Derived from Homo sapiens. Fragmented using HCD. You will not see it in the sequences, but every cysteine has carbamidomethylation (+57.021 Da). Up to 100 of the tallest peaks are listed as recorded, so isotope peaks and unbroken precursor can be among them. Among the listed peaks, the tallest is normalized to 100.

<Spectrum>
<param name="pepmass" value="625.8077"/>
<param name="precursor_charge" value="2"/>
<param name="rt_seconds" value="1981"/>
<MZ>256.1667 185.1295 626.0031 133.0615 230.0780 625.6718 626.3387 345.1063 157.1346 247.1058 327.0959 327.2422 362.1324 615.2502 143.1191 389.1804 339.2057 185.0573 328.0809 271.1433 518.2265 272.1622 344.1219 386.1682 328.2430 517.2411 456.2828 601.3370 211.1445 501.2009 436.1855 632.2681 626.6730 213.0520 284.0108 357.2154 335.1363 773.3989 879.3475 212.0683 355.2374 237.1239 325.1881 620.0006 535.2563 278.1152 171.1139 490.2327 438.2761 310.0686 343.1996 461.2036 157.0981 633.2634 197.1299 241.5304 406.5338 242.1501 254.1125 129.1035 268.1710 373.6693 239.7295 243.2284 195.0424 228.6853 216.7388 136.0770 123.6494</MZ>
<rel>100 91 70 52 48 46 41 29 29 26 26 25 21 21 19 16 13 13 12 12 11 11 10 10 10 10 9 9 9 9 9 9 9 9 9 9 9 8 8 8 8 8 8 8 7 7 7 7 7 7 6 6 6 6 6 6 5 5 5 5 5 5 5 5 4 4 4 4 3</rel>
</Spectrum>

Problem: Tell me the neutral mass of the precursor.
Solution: (m/z − 1.00728) × 2 = 1249.601 Da.

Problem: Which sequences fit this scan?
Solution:
* LAAVTYNGVDNN (confidence 99%)

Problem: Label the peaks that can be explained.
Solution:
y1: 133.0615
y2: 247.1058
y3: 362.1324
y4: 461.2036
y5: 518.2265
y6: 632.2681
b2: 185.1295
b3: 256.1667
b4: 355.2374
b5: 456.2828
y2-NH3: 230.0780
y3-H2O: 344.1219
y3-NH3: 345.1063
y5-NH3: 501.2009
y8-NH3: 879.3475
b5-H2O: 438.2761
b6-H2O: 601.3370
b8-NH3: 773.3989
a2: 157.1346
a4: 327.2422
GV-CO internal: 129.1035
AV-CO internal: 143.1191
GV internal: 157.0981
AV internal: 171.1139
AAV internal: 242.1501
NGV internal: 271.1433
AVT internal: 272.1622
YN internal: 278.1152
YNG internal: 335.1363
AAVT internal: 343.1996
NGVD internal: 386.1682
TYNG internal: 436.1855
imm Y: 136.0770
a4 isotope: 328.2430

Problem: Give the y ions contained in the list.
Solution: y1, y2, y3, y4, y5 and y6.